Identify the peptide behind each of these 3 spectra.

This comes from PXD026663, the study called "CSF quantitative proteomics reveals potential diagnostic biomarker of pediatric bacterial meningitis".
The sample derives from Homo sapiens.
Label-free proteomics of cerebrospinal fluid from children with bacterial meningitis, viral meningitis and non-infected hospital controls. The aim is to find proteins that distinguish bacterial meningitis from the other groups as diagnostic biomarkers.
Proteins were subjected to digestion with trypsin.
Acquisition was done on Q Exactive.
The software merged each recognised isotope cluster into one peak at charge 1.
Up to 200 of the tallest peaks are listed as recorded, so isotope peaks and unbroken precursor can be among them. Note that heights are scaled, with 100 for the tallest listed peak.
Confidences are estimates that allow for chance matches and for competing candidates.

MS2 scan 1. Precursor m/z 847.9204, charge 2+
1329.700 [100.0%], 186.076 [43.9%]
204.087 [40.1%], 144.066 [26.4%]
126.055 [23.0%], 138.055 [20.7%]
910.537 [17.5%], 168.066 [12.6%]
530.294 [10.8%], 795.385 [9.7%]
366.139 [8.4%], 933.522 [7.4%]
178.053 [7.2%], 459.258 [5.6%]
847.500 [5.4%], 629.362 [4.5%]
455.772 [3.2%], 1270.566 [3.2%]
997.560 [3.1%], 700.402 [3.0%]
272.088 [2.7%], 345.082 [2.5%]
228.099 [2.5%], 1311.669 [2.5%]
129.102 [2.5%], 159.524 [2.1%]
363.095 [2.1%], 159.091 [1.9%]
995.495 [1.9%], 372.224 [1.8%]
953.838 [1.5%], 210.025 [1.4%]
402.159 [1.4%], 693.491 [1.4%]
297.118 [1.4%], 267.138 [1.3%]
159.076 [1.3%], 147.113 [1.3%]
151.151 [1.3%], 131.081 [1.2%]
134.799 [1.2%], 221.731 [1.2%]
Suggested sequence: GTSSSPLAVASGPAK plus O-linked sugar of composition HexNAc1Hex1 (+365.132 Da), site not determined
Reliability: very likely
Labelled peaks: 1329.70 [Y0] | 186.08 [oxonium HexNAc-H2O] | 204.09 [oxonium HexNAc] | 144.07 [oxonium HexNAc fragment] | 138.06 [oxonium HexNAc fragment] | 910.54 [y10] | 168.07 [oxonium HexNAc-2H2O] | 530.29 [y6] | 366.14 [oxonium HexHexNAc] | 459.26 [y5] | 629.36 [y7] | 455.77 [y10^2] | 997.56 [y11] | 700.40 [y8] | 228.10 [b3-H2O] | 129.10 [y1-H2O] | 372.22 [y4] | 402.16 [b5-H2O] | 159.08 [b2] | 147.11 [y1] | 131.08 [a2]

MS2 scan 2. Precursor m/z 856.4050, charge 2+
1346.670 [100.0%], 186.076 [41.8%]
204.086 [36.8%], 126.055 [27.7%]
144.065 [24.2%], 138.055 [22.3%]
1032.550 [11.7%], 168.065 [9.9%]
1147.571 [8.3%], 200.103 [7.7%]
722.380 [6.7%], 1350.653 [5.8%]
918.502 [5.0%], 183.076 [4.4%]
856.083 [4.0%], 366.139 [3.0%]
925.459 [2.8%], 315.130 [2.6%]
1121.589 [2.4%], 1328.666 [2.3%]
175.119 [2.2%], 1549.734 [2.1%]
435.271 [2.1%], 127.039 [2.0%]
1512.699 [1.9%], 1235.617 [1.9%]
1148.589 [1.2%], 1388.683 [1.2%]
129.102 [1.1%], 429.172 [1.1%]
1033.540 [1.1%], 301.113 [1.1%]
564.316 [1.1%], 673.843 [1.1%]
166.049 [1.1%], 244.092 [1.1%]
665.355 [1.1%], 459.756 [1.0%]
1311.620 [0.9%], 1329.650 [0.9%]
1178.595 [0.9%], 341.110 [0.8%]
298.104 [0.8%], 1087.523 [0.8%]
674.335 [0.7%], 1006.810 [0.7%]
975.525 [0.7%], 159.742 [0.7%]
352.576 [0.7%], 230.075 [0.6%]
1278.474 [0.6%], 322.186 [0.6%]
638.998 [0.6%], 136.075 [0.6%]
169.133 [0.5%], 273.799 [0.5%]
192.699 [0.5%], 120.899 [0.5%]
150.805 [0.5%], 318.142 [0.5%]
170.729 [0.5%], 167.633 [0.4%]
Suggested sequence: AQDGGPVGT[+365.1322]ELFR
Reliability: very likely
Calculated monoisotopic mass: 1710.7948 Da | Share of listed intensity explained: 81% | Residues whose order the peaks leave open: A1-Q2, P6-V7, L11-F12
Labelled peaks: 1346.67 [Y0] | 186.08 [oxonium HexNAc-H2O] | 204.09 [oxonium HexNAc] | 144.07 [oxonium HexNAc fragment] | 138.06 [oxonium HexNAc fragment] | 1032.55 [y10] | 168.07 [oxonium HexNAc-2H2O] | 1147.57 [y11] | 200.10 [b2] | 722.38 [y6] | 918.50 [y8] | 183.08 [b2-NH3] | 366.14 [oxonium HexHexNAc] | 315.13 [b3] | 175.12 [y1] | 1549.73 [Y1] | 435.27 [y3] | 429.17 [b5] | 301.11 [int(QDG)] | 564.32 [y4] | 673.84 [Y0^2] | 244.09 [int(QD)] | 665.36 [y5] | 230.08 [int(DGG)]

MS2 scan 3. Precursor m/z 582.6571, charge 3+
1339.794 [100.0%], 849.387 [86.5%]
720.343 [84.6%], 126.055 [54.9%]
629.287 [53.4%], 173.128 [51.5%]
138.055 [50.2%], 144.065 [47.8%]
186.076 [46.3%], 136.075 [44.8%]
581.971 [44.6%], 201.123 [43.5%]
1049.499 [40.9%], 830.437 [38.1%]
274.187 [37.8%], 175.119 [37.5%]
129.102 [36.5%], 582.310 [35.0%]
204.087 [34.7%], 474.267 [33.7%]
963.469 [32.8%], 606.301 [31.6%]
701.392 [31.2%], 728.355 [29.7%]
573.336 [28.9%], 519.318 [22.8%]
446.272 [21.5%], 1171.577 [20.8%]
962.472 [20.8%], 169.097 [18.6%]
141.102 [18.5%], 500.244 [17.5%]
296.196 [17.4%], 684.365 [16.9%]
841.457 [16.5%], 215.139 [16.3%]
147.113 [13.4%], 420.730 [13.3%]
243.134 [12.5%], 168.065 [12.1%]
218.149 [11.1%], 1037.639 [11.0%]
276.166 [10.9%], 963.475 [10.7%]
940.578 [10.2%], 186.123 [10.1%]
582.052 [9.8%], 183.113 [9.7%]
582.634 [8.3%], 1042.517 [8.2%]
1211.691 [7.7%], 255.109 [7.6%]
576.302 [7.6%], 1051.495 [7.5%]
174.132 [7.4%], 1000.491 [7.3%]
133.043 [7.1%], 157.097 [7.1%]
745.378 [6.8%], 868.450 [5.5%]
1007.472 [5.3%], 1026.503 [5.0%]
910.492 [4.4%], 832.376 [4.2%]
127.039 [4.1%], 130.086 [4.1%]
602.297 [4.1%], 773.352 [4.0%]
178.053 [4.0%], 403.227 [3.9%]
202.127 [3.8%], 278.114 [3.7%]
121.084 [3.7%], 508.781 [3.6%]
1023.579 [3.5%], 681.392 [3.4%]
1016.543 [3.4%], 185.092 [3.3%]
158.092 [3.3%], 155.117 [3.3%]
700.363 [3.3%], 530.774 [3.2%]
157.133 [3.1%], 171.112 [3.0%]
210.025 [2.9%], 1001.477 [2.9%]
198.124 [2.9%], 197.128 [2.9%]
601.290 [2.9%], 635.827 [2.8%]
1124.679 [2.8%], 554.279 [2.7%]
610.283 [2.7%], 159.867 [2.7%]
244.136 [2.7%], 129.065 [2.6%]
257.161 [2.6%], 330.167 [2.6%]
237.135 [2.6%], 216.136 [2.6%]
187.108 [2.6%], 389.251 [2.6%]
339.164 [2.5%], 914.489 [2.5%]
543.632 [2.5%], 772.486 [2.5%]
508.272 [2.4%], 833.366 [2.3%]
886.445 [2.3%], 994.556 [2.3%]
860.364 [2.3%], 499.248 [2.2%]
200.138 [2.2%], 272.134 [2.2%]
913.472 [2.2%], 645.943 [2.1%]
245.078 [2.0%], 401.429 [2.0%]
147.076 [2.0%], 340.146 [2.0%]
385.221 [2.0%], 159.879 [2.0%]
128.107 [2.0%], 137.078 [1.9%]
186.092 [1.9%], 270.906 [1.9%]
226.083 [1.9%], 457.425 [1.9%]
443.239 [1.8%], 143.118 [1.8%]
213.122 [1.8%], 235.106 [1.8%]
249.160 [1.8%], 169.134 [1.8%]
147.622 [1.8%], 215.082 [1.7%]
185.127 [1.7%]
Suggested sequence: KSSPPALSAALVAK with O-linked sugar of composition HexNAc2 (+406.159 Da) (unlocalised)
Reliability: very likely
Labelled peaks: 1339.79 [Y0] | 138.06 [oxonium HexNAc fragment] | 144.07 [oxonium HexNAc fragment] | 186.08 [oxonium HexNAc-H2O] | 201.12 [y2-NH3] | 129.10 [y1-H2O] | 204.09 [oxonium HexNAc] | 519.32 [y11^2] | 147.11 [y1] | 168.07 [oxonium HexNAc-2H2O] | 218.15 [y2] | 1037.64 [y11] | 940.58 [y10] | 1211.69 [y13] | 910.49 [b10] | 130.09 [y1-NH3] | 202.13 [y2-NH3 iso1] | 1023.58 [b11] | 681.39 [b7] | 198.12 [b2-H2O] | 1124.68 [y12] | 216.14 [b2] | 772.49 [y8] | 200.14 [y2-H2O]